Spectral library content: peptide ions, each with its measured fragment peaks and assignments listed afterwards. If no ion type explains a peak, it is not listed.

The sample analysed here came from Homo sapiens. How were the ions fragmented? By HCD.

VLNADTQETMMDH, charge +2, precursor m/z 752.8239
mz[185.165]=999 = a2, mz[1107.406]=657 = y9, mz[213.160]=576 = b2, mz[1292.491]=535 = y11, mz[992.380]=510 = y8, mz[327.203]=448 = b3, mz[634.235]=351 = y5, mz[186.088]=345 = NA internal, mz[1178.452]=321 = y10, mz[763.275]=313 = y6,
mz[402.143]=293 = y3, mz[533.188]=261 = y4, mz[156.077]=243 = y1, mz[158.092]=233 = NA-CO internal, mz[398.240]=202 = b4, mz[271.104]=201 = y2, mz[874.312]=199 = y7-NH3, mz[891.334]=186 = y7, mz[1089.394]=147 = y9-H2O, mz[228.135]=135 = LN internal,
mz[301.115]=123 = NAD internal, mz[513.269]=117 = b5, mz[745.268]=96 = y6-H2O, mz[110.071]=94 = imm. H, mz[370.245]=49 = a4, mz[974.370]=44 = y8-H2O, mz[299.172]=41 = LNA internal, mz[496.241]=39 = b5-NH3, mz[414.197]=39 = LNAD internal
P(correct): 0.99

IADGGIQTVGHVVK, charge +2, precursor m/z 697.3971
mz[539.335]=999 = y5, mz[739.453]=760 = y7, mz[850.486]=697 = y8-NH3, mz[294.159]=683 = VGH internal, mz[638.403]=532 = y6, mz[230.079]=489 = DGG internal, mz[157.135]=428 = a2, mz[867.508]=423 = y8, mz[414.200]=423 = b5, mz[386.206]=355 = a5,
mz[343.162]=352 = DGGI internal, mz[195.089]=350 = GH internal, mz[393.227]=348 = VGHV internal, mz[1209.674]=334 = y12, mz[849.490]=329 = y8-H2O, mz[185.130]=328 = b2, mz[147.114]=299 = y1, mz[130.087]=288 = y1-NH3, mz[129.103]=286 = y1-H2O, mz[1095.649]=271 = y11 M+1,
mz[1094.636]=226 = y11, mz[345.254]=207 = y3, mz[300.159]=199 = b3, mz[110.072]=198 = imm. H, mz[301.117]=197 = ADGG internal, mz[246.183]=196 = y2, mz[980.602]=189 = y9
P(correct): 0.99